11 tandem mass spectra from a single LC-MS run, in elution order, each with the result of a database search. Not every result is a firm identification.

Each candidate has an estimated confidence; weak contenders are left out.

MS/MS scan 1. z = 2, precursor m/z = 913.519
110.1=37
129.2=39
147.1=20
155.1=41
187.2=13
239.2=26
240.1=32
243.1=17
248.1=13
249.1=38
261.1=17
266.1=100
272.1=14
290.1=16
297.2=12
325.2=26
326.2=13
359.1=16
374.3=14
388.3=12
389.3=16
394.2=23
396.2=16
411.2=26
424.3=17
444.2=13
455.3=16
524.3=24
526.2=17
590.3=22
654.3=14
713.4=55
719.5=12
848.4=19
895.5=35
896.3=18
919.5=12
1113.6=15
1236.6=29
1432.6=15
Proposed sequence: HQKPVPALNQPGGIVE[Methyl]K (40%); alternatively something else (60%)
What each peak is:
y1-H2O: 129.2
y1: 147.1
b2-H2O: 248.1
b2-NH3: 249.1
b2: 266.1
y2-H2O: 272.1
y2: 290.1
y3: 389.3
b3: 394.2
b5: 590.3
y7: 713.4
b14++: 719.5
b10: 1113.6
y12: 1236.6

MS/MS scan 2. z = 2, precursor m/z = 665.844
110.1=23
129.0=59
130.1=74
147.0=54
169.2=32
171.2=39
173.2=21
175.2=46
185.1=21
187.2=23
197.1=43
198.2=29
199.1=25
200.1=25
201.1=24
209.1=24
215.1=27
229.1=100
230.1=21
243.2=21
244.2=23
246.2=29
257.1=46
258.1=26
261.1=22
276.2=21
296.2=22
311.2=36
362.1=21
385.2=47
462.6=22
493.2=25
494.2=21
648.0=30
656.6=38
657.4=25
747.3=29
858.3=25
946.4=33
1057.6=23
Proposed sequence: [Delta:H(2)C(2)]-VMQAQGSQLTNK (85%); alternatively something else (15%)
Bond coverage: 6 of 11
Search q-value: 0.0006
What each peak is:
y1-H2O: 129.0
y1: 147.0
a2: 229.1
y2-NH3: 244.2
b2: 257.1
y2: 261.1
y3: 362.1
b3: 385.2
precursor-H2O++: 656.6
y7: 747.3
y8-NH3: 858.3
y9: 946.4
y10-NH3: 1057.6

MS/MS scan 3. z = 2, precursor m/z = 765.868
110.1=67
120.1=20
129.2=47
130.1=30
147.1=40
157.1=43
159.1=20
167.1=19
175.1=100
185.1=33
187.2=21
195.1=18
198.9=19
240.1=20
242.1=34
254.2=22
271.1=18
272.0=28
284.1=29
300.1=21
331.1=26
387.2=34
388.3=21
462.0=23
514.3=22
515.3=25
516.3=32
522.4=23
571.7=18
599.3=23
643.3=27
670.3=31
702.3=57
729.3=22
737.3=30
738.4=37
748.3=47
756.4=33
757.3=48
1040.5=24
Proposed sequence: ALGM[Oxidation]N[Deamidated]DELAHSSIR (95%)
Bond coverage: 8 of 13
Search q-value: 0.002
What each peak is:
immonium H: 110.1
a2: 157.1
b2-H2O: 167.1
y1: 175.1
b2: 185.1
b3: 242.1
y2-NH3: 271.1
y9++: 514.3
y10++: 571.7
y5: 599.3
y6: 670.3
b7: 748.3

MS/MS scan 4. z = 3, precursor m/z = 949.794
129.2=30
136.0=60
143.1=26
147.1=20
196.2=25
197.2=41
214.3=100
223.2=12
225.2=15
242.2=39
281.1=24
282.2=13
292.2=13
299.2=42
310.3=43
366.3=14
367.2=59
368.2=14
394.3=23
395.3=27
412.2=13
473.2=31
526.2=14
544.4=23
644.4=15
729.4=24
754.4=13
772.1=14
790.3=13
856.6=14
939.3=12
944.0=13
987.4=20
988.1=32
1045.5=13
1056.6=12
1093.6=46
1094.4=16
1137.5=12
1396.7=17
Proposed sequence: QIGIYSPN[Deamidated]GQQYTPQDREQVAYYK (75%); alternatively QIGIYSPNGQQ[Deamidated]YTPQDREQVAYYK (5%); alternatively QIGIYSPNGQ[Deamidated]QYTPQDREQVAYYK (5%)
What each peak is, assuming the first:
y1-H2O: 129.2
immonium Y: 136.0
y1: 147.1
a2: 214.3
b2: 242.2
b3-H2O: 281.1
y2-H2O: 292.2
b3: 299.2
y2: 310.3
b4-H2O: 394.3
b4-NH3: 395.3
b4: 412.2
y3: 473.2
y4-H2O: 526.2
y4: 544.4
b6-H2O: 644.4
y18+++: 729.4
y6-NH3: 754.4
precursor-H2O+++: 944.0
y16++: 987.4
y8: 1056.6
y18++: 1093.6
y11: 1396.7

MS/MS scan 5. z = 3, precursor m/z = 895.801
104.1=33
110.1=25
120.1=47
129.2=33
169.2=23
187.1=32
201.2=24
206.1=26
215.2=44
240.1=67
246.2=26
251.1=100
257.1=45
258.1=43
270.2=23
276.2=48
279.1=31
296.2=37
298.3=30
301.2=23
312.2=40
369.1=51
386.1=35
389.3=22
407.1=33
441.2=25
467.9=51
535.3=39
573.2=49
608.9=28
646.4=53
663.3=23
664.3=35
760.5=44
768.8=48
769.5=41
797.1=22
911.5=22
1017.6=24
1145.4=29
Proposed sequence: MFQQEVTITAPN[Deamidated]GLHTRPAAQFVK (30%); alternatively MFQQEVTITAPNGLHTR[Deamidated]PAAQFVK (10%); alternatively something else (60%)
What each peak is, assuming the first:
immonium M: 104.1
immonium H: 110.1
immonium F: 120.1
y1-H2O: 129.2
y2: 246.2
a2: 251.1
b2: 279.1
b3-H2O: 389.3
b3: 407.1
b4: 535.3
y6-NH3 or b5-H2O: 646.4
y6: 663.3
b5: 664.3
y7: 760.5
y14++: 768.8
y17++: 911.5
y9: 1017.6

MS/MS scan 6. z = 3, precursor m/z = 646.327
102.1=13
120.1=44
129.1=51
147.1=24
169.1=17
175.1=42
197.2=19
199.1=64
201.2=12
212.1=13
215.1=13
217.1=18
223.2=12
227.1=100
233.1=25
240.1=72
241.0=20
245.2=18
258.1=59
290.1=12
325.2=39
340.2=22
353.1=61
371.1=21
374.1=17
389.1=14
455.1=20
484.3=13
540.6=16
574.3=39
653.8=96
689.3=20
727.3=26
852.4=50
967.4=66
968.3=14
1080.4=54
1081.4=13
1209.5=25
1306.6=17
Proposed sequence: EQIIFPEIDYDK[Carbamidomethyl]VDR (75%); alternatively something else (25%)
What each peak is:
immonium F: 120.1
y1: 175.1
b2-H2O: 240.1
b2: 258.1
y2: 290.1
b3-H2O: 353.1
b3: 371.1
y3: 389.1
y7++ or b4: 484.3
y8++: 540.6
y4: 574.3
y10++: 653.8
y5: 689.3
y11++: 727.3
y6: 852.4
y7: 967.4
y7 isotope: 968.3
y8: 1080.4
y8 isotope: 1081.4
y9: 1209.5
y10: 1306.6

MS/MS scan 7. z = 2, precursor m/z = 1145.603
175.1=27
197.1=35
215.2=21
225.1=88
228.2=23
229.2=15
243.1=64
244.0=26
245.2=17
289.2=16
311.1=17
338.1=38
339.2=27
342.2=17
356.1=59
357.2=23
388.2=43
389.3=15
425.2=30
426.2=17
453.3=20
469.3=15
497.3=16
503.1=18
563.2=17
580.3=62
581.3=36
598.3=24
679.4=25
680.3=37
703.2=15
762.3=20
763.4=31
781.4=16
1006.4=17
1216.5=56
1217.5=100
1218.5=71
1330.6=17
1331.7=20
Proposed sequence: [Acetyl]-TVINQVTYLPISSEVTDVNR (70%); alternatively something else (30%)
What each peak is:
y1: 175.1
a2: 215.2
b2-H2O: 225.1
b2: 243.1
y2: 289.2
b3-H2O: 338.1
b3: 356.1
y3: 388.2
y3 isotope: 389.3
b4-NH3: 453.3
y4: 503.1
b5-H2O: 580.3
b5: 598.3
b6-H2O: 679.4
b6-NH3: 680.3
b7-NH3: 781.4
y9: 1006.4
y11: 1216.5

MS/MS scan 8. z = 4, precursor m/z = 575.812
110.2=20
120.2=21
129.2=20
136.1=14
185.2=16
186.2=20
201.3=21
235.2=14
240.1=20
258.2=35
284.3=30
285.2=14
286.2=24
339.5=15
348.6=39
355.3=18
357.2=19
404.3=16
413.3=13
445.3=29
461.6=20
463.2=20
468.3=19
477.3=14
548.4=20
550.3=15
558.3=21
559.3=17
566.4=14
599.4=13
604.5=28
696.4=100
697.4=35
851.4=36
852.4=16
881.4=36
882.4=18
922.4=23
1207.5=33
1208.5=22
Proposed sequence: [Acetyl]-TNVPHIFAIGDIVGQPMLAHK (90%)
Bond coverage: 10 of 20
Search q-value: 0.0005
What each peak is:
immonium H: 110.2
immonium F: 120.2
b2-H2O: 240.1
b2: 258.2
y2: 284.3
y6++: 348.6
y3: 355.3
b3: 357.2
b8++: 461.6
y4: 468.3
y5: 599.4
b11++: 604.5
y6: 696.4
y6 isotope: 697.4
b7 or b16++: 851.4
y8: 881.4
y8 isotope: 882.4
b8: 922.4
b11: 1207.5

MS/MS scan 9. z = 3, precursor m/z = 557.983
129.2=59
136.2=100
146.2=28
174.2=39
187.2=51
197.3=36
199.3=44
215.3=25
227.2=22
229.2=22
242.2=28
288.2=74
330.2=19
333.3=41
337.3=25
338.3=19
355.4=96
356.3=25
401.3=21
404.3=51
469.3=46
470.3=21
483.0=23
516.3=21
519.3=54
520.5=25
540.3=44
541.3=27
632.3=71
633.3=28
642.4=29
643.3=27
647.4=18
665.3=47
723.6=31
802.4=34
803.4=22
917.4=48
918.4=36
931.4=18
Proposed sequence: KLLPW[Trp->Kynurenin]IDGLLDAGEK (85%); alternatively something else (15%)
Bond coverage: 9 of 14
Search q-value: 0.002
What each peak is:
y1-H2O: 129.2
b2: 242.2
y3: 333.3
b3-H2O: 337.3
b3: 355.4
b3 isotope: 356.3
y4: 404.3
y10++: 516.3
y5: 519.3
y5 isotope: 520.5
y6: 632.3
y6 isotope: 633.3
b5: 642.4
y8: 802.4
y8 isotope: 803.4
y9: 917.4
y9 isotope: 918.4

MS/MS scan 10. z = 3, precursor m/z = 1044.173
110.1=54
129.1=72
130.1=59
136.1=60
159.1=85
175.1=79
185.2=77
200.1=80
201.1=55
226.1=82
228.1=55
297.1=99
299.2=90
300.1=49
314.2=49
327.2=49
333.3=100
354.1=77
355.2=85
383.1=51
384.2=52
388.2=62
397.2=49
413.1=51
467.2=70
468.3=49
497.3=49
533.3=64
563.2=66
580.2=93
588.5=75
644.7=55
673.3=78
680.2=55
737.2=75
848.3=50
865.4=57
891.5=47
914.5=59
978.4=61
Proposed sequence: GEIPAHC[Carbamidomethyl]NPQALAEYINC[Carbamidomethyl]ILQGM[Oxidation]SISAR at M+1 (90%)
Bond coverage: 10 of 27
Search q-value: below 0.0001
What each peak is:
immonium H: 110.1
immonium Y: 136.1
a2: 159.1
y1: 175.1
y2-H2O: 228.1
y3: 333.3
b7++: 383.1
b4: 397.2
y5: 533.3
b11++: 588.5
y6: 680.2
y7: 737.2
y8: 865.4
y9: 978.4

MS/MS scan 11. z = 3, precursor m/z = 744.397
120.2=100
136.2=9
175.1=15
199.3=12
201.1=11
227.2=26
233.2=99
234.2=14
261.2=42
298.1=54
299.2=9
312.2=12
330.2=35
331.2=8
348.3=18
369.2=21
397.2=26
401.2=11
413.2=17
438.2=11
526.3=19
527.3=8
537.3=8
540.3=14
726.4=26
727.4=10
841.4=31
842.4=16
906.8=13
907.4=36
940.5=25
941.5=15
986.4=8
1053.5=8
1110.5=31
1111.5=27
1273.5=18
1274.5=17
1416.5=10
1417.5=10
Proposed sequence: FLSAPEAVE[Methyl]YGLVDSILTHR (80%); alternatively FLSAPE[Methyl]AVEYGLVDSILTHR (10%); alternatively something else (10%)
What each peak is, assuming the first:
immonium F: 120.2
immonium Y: 136.2
y1: 175.1
a2: 233.2
b2: 261.2
y2: 312.2
b3-H2O: 330.2
b3: 348.3
b4-H2O: 401.2
y3: 413.2
y4: 526.3
y6: 726.4
y6 isotope: 727.4
y7: 841.4
y7 isotope: 842.4
y16++: 907.4
y8: 940.5
y8 isotope: 941.5
y18++: 986.4
y9: 1053.5
y10: 1110.5
y11 or b12-H2O: 1273.5

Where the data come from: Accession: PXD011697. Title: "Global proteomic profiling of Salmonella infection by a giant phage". Origin (species): Salmonella phage SPN3US. Conditions of this sample: material: cells; medium: M9CA medium with glucose. Peptides were generated by digestion with trypsin. Acquisition was done on Orbitrap Fusion Lumos. Expect fragment mass errors of up to 0.5 m/z.